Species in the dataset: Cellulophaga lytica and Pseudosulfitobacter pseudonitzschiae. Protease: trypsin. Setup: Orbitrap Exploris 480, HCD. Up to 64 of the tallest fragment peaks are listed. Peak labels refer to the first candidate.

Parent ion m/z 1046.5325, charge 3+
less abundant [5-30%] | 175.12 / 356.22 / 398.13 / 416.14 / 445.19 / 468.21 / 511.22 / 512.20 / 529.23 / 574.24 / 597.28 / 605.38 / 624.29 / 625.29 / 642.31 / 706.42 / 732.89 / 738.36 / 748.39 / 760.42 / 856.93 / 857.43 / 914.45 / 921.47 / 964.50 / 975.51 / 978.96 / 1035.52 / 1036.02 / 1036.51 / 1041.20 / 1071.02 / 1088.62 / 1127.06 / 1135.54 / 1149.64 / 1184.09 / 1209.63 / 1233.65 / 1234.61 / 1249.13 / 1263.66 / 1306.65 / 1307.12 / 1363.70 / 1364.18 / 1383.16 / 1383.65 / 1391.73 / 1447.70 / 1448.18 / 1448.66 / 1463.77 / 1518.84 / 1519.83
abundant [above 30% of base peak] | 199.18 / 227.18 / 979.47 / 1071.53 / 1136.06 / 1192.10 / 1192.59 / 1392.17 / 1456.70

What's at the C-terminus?
Arginine (R)

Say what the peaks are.
y1 = 175.12, a2 = 199.18, b2 = 227.18, b3 = 356.22, internal EGND = 416.14, internal IEDS = 445.19, y5 = 605.38, b6-H2O = 624.29, b6-NH3 = 625.29, b6 = 642.31, y6 = 706.42, b7-NH3 = 738.36, y15 2+ = 856.93, y15 2+ isotope = 857.43, y16 2+ = 914.45, y8 = 964.50, y17 2+ = 978.96, y17 2+ isotope = 979.47, y18 2+ = 1035.52, y18 2+ isotope = 1036.02, y19 2+ = 1071.02, y19 2+ isotope = 1071.53, y20-NH3 2+ = 1127.06, y20 2+ = 1135.54, y10 = 1149.64, y21 2+ = 1192.10, y11 = 1263.66, y25-NH3 2+ = 1383.16, y12 = 1391.73, y26-NH3 2+ = 1447.70

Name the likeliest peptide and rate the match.
LIEGNDILEAIEDSYAQNGKEETAFIVR (confident)

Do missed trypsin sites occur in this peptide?
1, located after K20.

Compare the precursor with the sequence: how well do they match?
That is an error of +6.1 ppm, since the calculated m/z is 1046.5261.